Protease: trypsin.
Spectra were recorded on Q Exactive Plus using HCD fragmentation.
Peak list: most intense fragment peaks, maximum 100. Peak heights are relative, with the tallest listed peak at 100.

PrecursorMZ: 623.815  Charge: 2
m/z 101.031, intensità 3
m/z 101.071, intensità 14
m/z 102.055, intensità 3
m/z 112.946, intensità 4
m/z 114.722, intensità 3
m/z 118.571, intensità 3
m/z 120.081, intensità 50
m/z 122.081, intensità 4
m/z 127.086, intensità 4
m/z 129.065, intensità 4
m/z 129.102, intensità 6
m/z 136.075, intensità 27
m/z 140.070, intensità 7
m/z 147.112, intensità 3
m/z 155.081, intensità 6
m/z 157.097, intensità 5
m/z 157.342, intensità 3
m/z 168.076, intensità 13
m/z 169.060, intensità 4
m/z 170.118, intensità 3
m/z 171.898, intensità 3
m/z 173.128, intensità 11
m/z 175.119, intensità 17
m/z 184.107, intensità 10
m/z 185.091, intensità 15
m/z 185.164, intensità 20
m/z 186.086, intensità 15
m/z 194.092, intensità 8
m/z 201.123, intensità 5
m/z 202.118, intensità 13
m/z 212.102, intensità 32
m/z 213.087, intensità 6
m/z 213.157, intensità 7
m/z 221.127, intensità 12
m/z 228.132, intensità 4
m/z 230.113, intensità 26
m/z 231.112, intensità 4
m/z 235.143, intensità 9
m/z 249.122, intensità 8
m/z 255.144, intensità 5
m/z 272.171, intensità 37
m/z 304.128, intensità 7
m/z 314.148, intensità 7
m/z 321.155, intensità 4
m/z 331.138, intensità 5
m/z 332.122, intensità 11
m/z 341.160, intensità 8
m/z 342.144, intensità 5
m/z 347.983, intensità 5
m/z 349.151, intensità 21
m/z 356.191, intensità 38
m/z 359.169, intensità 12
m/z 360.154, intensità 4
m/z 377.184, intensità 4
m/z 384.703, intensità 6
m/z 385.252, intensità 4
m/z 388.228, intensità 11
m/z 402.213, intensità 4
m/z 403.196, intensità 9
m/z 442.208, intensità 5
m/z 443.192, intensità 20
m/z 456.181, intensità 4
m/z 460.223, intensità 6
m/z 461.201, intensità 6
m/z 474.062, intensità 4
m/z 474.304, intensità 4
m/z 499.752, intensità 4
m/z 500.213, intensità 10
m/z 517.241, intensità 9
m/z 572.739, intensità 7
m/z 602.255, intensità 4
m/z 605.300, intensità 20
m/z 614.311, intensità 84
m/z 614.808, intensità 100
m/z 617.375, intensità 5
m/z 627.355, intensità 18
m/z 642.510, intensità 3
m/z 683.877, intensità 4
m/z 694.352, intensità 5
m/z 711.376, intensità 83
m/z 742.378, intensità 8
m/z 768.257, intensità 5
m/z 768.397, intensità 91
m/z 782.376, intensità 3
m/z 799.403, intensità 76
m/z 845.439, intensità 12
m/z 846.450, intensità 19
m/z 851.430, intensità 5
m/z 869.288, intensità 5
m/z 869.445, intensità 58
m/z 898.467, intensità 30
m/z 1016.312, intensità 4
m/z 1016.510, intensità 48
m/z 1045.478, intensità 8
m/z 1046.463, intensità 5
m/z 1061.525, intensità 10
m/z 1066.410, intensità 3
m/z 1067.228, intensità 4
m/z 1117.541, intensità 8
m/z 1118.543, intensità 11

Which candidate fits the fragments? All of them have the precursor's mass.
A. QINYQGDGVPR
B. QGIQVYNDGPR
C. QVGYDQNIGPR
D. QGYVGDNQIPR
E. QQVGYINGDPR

D - QGYVGDNQIPR.

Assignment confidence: almost certain, 99%
Fragment annotation:
101.071 → a1
136.075 → imm. Y
168.076 → b2-H2O
169.060 → b2-NH3
175.119 → y1
186.086 → b2
255.144 → y2-NH3
272.171 → y2
321.155 → a3
331.138 → b3-H2O
332.122 → b3-NH3
349.151 → b3
356.191 → internal NQI
385.252 → y3
602.255 → b6-H2O
614.808 → precursor-H2O++
627.355 → y5
742.378 → y6
782.376 → y7-NH3
799.403 → y7
898.467 → y8
1061.525 → y9
1118.543 → y10
Looks chimeric with: QTFTGPPENVR (2+), giving b2 230.113, y3 388.228, y6 711.376, y7 768.397, y8 869.445, y9 1016.510